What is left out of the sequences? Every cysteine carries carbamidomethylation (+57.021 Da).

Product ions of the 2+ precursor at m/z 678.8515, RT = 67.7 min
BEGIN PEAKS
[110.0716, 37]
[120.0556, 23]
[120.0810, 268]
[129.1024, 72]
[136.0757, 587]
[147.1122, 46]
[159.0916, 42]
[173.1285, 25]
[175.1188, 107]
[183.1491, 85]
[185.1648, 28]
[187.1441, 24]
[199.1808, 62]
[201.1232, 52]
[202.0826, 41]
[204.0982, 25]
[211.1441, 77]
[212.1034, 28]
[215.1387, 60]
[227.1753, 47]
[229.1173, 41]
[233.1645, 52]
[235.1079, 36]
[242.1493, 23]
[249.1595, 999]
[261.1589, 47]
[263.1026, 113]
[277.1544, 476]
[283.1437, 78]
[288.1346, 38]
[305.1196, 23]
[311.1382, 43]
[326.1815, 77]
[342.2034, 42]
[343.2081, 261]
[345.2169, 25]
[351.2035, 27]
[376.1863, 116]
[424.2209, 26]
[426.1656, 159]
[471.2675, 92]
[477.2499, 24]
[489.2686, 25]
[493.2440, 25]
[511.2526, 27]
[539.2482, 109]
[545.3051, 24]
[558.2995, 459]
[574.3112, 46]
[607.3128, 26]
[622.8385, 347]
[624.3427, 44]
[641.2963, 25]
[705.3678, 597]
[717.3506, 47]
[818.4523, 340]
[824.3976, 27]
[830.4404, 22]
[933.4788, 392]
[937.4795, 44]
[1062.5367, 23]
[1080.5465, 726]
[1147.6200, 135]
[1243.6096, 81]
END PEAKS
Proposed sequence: LYFDLFSQPAR - 99%
Mods: none
Formula: C65H93N15O17
Calculated mass: 1355.6874 Da
Matched intensity: 78%
Source protein: glutathione transferase (PSYICH_LOCUS5265, A0A9P0GAZ6)
Organism: Psylliodes chrysocephalus
Neutral mass: 1355.688 Da
Order taken from the database: P9-A10
Matched peaks:
| m/z | ion |
|---|---|
| 249.1595 | a2 |
| 1080.5465 | y9 |
| 705.3678 | y6 |
| 136.0757 | imm Y |
| 277.1544 | b2 |
| 558.2995 | y5 |
| 933.4788 | y8 |
| 818.4523 | y7 |
| 120.0810 | imm F |
| 343.2081 | y3 |
| 426.1656 | int YFD |
| 376.1863 | int FDL |
| 263.1026 | int FD |
| 539.2482 | b4 |
| 175.1188 | y1 |
| 471.2675 | y4 |
| 1243.6096 | y10 |
| 283.1437 | int YF-CO |
| 326.1815 | y3-NH3 |
| 201.1232 | int DL-CO |
| 233.1645 | int LF-CO |
| 261.1589 | int LF |
| 311.1382 | int YF |
| 229.1173 | int DL |
| 235.1079 | int FS |
| 511.2526 | a4 |
| 424.2209 | b3 |
| 1062.5367 | y9-H2O |

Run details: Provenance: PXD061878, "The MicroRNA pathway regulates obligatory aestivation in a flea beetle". The sample analysed here came from Psylliodes chrysocephalus. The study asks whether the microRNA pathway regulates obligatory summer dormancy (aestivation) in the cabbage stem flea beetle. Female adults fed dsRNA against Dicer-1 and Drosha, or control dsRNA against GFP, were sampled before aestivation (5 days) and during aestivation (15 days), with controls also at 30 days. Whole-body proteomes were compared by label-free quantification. Sample details: material: whole body, adult females (pool of 4). Protein digestion was performed with trypsin. Recorded with HCD fragmentation (instrument: Q Exactive).